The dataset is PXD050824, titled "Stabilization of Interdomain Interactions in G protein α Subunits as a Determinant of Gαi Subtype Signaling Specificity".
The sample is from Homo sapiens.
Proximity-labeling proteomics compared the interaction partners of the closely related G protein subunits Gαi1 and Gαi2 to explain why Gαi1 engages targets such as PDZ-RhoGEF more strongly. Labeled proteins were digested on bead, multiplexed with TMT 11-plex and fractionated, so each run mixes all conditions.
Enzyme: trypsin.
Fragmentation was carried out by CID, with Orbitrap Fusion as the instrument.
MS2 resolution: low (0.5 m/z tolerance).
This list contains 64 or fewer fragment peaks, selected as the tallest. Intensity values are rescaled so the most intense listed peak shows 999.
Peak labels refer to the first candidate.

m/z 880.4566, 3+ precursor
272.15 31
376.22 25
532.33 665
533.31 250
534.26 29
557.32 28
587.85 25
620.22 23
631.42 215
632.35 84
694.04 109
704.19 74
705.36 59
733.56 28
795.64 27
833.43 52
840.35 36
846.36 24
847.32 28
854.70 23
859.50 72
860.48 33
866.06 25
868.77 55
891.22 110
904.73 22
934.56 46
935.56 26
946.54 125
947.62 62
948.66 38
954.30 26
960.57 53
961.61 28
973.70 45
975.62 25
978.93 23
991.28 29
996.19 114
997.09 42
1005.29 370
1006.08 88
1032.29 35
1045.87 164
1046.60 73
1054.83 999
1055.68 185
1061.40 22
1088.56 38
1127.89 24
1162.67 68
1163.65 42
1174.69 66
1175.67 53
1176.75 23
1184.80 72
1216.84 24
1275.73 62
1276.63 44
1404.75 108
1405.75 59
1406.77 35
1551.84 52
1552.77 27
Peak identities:
272.15,y2 +PR
532.33,y4 +PY
631.42,y5 +V
859.50,y7 +N[+0.9840]L
960.57,y8 +T
1088.56,y9 +Q
620.22,b4
946.54,b7 +LNV
1174.69,b9 +DL
1275.73,b10 +T
1404.75,b11 +E
1551.84,b12 +F
891.22,b14(2+) +QT
1005.29,b16(2+) +N[+0.9840]L
1054.83,b17(2+) +V
1184.80,b19(2+) +PY
694.04,b11-H2O(2+)
996.19,b16-H2O(2+)
1045.87,b17-H2O(2+) or y18(2+)
533.31,y4+i
632.35,y5+i
860.48,y7+i
947.62,b7+i
961.61,y8+i
1276.63,b10+i
1405.75,b11+i
1552.77,b12+i
Call: [+229.1629]-FDGALNVDLTEFQTN[+0.9840]LVPYPR
Chance of being right: 95%
Elemental formula: C118[13C]4H184N27[15N]O37; Monoisotopic mass: 2638.3482 Da; Precursor mass error: -0.1 ppm; Matched intensity: 72%; Cleavages seen: 11 of 20; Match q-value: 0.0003; Observed mass: 2638.348 Da